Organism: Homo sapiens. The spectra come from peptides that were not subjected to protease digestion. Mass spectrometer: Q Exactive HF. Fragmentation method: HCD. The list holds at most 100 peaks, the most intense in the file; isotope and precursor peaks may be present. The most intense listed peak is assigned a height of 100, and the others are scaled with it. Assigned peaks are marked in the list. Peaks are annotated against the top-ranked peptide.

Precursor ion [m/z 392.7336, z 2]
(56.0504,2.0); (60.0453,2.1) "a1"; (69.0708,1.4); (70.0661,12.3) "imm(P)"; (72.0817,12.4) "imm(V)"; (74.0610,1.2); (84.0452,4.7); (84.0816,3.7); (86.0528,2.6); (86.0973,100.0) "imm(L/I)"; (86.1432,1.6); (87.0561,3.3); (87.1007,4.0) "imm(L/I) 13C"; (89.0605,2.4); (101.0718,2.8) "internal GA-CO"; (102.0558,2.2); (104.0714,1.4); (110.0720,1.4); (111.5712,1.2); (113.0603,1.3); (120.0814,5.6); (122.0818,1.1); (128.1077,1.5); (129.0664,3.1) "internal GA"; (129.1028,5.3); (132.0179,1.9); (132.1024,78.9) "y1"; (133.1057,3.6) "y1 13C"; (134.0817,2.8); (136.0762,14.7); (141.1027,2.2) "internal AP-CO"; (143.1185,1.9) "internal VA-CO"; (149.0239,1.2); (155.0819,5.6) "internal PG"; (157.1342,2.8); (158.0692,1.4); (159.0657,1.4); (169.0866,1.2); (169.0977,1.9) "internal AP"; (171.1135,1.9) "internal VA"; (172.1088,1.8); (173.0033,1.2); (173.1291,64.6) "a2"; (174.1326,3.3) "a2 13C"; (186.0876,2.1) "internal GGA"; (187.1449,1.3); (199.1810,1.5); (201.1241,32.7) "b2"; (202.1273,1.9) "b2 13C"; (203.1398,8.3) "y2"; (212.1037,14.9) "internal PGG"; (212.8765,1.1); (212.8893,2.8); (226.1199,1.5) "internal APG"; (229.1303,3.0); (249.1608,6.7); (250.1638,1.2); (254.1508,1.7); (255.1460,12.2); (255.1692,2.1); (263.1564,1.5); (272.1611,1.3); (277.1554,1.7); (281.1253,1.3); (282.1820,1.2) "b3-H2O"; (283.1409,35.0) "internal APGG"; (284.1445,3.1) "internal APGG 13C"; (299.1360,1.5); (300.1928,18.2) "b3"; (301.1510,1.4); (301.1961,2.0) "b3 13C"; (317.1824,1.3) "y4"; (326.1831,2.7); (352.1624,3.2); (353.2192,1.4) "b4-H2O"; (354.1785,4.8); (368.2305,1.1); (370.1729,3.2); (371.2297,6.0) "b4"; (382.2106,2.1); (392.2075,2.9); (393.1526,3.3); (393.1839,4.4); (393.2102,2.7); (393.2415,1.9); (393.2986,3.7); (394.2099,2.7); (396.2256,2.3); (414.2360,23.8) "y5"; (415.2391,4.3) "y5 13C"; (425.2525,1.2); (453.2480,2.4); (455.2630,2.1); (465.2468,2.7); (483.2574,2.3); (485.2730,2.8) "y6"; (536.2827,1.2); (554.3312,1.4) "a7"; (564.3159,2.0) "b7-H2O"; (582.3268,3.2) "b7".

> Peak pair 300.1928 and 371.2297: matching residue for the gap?
They sit 71.0369 apart, and that matches alanine (A) (residue mass 71.0371).

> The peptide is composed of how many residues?
Peptide length = 9 residues.

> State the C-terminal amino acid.
Residue: leucine or isoleucine (L/I).

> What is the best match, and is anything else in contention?
SIVAPGGAL [very strong]

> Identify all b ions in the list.
b2, b3, b4 and b7.

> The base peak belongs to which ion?
The m/z 86.0973 peak is imm(L/I), meaning the immonium ion of leucine or isoleucine.

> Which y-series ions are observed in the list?
y1, y2, y4, y5 and y6.

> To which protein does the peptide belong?
E3 SUMO-protein ligase PIAS3 (PIAS3, Q9Y6X2), residues 595 to 603.